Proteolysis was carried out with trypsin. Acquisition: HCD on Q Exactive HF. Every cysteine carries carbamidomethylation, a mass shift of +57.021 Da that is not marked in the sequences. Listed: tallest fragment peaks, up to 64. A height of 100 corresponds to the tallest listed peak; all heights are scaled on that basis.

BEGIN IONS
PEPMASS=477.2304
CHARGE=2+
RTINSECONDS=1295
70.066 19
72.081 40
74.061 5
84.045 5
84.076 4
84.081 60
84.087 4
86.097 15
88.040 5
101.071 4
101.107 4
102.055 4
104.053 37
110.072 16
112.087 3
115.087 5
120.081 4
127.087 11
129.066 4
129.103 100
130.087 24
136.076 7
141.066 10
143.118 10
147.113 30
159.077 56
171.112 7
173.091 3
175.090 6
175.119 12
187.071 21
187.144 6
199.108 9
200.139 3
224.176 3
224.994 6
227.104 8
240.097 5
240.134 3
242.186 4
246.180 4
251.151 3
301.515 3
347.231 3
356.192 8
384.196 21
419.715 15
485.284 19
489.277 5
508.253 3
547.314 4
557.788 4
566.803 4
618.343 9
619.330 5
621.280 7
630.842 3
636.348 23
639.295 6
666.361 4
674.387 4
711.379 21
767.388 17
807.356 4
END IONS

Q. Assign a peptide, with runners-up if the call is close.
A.
1. DAMFRGEK, confident

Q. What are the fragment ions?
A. y1-18 at 129.103 | Imm-K-17 at 84.081 | a2 at 159.077 | Imm-M at 104.053 | y1 at 147.113 | y1-17 at 130.087 | y5 at 636.348 | b2 at 187.071 | y6(2+) at 384.196 | y6 at 767.388 | y7(2+) at 419.715 | y5-18 at 618.343 | b5 at 621.280 | Imm-E-18 at 84.045 | y4 at 489.277 | a1 at 88.040 | Imm-F at 120.081 | Imm-K at 101.107 | Imm-E at 102.055 | Imm-R-17 at 112.087

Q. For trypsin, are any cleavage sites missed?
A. The sequence shows 1: after R5.

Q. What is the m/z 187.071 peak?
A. The annotation at m/z 187.071 is b2, which stands for the first 2 residues (DA), charge 1+.

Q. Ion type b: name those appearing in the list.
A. b2 and b5.

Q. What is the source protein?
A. Glucose-6-phosphate isomerase (pgi, A0ABY6IHD2), residues 81 to 88.